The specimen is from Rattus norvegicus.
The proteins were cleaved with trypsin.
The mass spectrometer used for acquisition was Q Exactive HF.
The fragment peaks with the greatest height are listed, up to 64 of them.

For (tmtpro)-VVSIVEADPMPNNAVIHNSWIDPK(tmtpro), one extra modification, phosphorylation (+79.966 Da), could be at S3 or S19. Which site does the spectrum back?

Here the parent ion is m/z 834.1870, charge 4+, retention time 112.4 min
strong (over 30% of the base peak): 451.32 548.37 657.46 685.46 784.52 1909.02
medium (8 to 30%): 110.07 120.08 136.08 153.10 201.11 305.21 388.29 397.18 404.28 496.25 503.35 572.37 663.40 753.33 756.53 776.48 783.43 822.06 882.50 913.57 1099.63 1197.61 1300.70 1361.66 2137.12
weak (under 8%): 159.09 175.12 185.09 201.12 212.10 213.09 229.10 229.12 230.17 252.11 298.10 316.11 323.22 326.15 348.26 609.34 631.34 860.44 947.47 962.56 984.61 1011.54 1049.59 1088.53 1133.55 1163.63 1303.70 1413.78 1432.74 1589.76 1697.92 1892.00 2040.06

Localization to S3 is in line with y8 at 1300.70, y14 at 1909.02 and y16 at 2137.12; localization to S19 is not. Modified at S3: (tmtpro)-VVS(ph)IVEADPMPNNAVIHNSWIDPK(tmtpro).

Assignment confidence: almost certain
Annotation: 110.07 -> imm. H, 159.09 -> imm. W, 185.09 -> internal DP-28, 201.11 -> internal PM-28, 201.12 -> internal VE-28, 212.10 -> internal PN, 213.09 -> internal DP, 229.10 -> internal PM, 229.12 -> internal VE, 252.11 -> internal HN, 298.10 -> internal EAD-18, 305.21 -> cleaved tag, 316.11 -> internal EAD, 326.15 -> internal PNN, 397.18 -> internal PNNA, 404.28 -> b1, 451.32 -> y1, 496.25 -> internal PNNAV, 503.35 -> b2, 548.37 -> y2, 572.37 -> b3-98, 609.34 -> internal PNNAVI, 663.40 -> y3, 685.46 -> b4-98, 776.48 -> y4, 783.43 -> b4, 784.52 -> b5-98, 882.50 -> b5, 913.57 -> b6-98, 962.56 -> y5, 984.61 -> b7-98, 1011.54 -> b6, 1049.59 -> y6, 1099.63 -> b8-98, 1163.63 -> y7, 1197.61 -> b8, 1300.70 -> y8, 1413.78 -> y9, 1697.92 -> y12, 1892.00 -> y14-17, 1909.02 -> y14, 2040.06 -> y15, 2137.12 -> y16